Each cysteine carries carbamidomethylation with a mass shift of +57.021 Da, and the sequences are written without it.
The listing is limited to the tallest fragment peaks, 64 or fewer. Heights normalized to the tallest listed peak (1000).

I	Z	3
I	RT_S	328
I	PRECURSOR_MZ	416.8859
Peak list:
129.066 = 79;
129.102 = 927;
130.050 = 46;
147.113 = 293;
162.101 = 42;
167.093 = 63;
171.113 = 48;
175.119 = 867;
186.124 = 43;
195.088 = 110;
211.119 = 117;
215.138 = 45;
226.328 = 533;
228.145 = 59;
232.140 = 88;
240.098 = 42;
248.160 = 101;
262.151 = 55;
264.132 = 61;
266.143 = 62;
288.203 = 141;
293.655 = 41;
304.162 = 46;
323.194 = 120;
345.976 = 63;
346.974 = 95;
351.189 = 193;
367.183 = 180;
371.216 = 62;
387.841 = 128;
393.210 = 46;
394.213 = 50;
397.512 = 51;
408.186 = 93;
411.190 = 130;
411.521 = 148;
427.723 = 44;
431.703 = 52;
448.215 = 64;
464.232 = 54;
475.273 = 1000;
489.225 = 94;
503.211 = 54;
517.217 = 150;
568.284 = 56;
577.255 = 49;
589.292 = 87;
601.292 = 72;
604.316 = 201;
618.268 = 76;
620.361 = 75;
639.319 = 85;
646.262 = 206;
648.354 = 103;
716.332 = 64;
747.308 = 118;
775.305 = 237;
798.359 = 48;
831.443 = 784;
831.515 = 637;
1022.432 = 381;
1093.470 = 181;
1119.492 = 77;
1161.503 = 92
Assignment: RGHPTVHSETK (probable, 90%)
Modifications: none
Calculated mass: 1247.6371 Da
Share of listed intensity explained: 21%
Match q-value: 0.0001
Protein match: ADAM metallopeptidase domain 11 (Adam11, D4A6U1)
Residues: 194-204
Organism: Rattus norvegicus
Ions assigned:
- 129.102: y_1-H2O
- 147.113: y_1
- 167.093: b_3-H2O²⁺
- 248.160: y_2
- 266.143: b_5-H2O²⁺
- 323.194: a_3
- 351.189: b_3
- 393.210: b_7²⁺
- 427.723: b_8-H2O²⁺
- 464.232: y_4
- 601.292: y_5
- 620.361: a_6
- 648.354: b_6

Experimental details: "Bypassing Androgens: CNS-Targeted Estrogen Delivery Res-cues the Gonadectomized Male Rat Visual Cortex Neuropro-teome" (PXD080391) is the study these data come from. The sample was taken from Rattus norvegicus. Sample details: strain: Brown Norway; material: visual cortex. Digest: trypsin. Analysis was carried out on Orbitrap Exploris 480.